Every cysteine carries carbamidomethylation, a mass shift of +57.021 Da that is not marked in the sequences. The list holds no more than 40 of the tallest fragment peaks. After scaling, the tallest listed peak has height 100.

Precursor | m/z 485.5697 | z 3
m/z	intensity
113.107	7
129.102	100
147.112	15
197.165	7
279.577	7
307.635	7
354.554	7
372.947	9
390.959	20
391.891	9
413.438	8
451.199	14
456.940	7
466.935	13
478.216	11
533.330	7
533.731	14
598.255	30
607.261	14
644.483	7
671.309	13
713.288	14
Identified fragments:
- 129.102: y1-H2O
- 598.255: y5
- 147.112: y1
- 451.199: y4
- 713.288: y6
- 607.261: y11^2+
- 533.731: y10-H2O^2+
- 671.309: y12^2+
- 478.216: y9^2+
Candidate peptides:
* LKEEGGKDFGSCK: 99%
Molecular formula: C61H99N17O22S
Precursor mass error: +0.1 ppm
Bond coverage: 7 of 12
Taxon: Bacillus atrophaeus

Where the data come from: The material is from Bacillus atrophaeus ATCC 9372. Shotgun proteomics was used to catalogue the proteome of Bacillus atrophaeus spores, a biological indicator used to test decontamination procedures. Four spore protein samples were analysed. The sample: strain: ATCC 9372; material: spores; extract: SDS-PAGE single band, trypsin digest. Digestion enzyme: trypsin. The instrument was Q Exactive HF.